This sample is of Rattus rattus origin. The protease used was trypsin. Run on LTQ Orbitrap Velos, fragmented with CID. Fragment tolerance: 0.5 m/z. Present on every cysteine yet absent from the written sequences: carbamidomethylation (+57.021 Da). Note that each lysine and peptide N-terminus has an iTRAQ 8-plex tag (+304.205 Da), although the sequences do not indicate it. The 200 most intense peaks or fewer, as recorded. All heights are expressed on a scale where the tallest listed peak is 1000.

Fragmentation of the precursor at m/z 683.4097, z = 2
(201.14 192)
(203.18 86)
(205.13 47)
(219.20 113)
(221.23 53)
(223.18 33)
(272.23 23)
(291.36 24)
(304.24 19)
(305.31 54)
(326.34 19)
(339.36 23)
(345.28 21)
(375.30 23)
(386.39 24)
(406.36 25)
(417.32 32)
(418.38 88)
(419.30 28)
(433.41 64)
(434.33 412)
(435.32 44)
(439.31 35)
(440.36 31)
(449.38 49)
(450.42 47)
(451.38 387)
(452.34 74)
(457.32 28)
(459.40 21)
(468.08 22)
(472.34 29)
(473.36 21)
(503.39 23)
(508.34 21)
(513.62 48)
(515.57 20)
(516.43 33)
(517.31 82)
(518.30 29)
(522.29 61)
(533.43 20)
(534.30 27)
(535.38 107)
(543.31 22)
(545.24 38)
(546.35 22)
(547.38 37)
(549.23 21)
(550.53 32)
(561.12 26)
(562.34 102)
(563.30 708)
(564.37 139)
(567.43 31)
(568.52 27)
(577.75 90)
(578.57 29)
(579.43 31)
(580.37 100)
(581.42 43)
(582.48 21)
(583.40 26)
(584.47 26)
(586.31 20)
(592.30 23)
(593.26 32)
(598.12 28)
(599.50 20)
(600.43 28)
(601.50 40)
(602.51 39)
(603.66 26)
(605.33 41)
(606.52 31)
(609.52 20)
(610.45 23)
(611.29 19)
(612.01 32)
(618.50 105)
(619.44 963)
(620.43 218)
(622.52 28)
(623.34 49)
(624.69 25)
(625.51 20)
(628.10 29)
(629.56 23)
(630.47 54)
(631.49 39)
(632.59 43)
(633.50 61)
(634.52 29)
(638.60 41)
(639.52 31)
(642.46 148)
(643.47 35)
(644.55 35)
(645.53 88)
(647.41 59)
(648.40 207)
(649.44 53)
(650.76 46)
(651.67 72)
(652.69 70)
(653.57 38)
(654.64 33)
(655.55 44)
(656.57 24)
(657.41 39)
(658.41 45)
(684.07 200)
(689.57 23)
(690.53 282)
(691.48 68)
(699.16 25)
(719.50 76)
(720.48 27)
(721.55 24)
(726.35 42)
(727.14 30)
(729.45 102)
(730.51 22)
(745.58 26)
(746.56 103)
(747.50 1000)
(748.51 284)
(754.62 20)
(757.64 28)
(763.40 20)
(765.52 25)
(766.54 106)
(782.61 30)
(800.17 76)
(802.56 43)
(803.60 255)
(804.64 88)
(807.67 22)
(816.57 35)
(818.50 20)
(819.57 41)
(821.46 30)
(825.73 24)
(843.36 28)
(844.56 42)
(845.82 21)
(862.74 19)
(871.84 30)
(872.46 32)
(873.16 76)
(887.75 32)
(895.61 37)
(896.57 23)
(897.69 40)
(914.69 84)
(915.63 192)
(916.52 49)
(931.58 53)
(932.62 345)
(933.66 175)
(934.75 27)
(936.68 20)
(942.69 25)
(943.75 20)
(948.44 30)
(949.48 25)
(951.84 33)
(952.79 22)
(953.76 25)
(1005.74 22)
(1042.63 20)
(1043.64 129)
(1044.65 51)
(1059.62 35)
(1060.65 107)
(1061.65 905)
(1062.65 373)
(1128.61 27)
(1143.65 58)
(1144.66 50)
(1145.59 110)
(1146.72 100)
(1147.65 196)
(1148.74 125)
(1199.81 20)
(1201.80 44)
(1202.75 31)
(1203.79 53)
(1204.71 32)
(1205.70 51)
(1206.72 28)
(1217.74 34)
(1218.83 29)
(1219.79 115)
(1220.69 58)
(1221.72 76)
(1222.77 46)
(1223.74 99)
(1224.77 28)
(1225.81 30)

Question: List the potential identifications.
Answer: EELAPAK [99%]

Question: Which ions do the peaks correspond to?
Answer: 451.38 (y1), 619.44 (y3), 690.53 (y4), 803.60 (y5), 932.62 (y6), 434.33 (b1), 563.30 (b2), 747.50 (b4), 844.56 (b5), 914.69 (y6-H2O), 658.41 (b3-H2O), 729.45 (b4-H2O), 406.36 (a1), 535.38 (a2), 648.40 (a3), 915.63 (b6 or y6-NH3), 435.32 (b1 iso1), 452.34 (y1 iso1), 564.37 (b2 iso1), 620.43 (y3 iso1), 691.48 (y4 iso1), 730.51 (b4-H2O iso1), 748.51 (b4 iso1), 804.64 (y5 iso1), 933.66 (y6 iso1)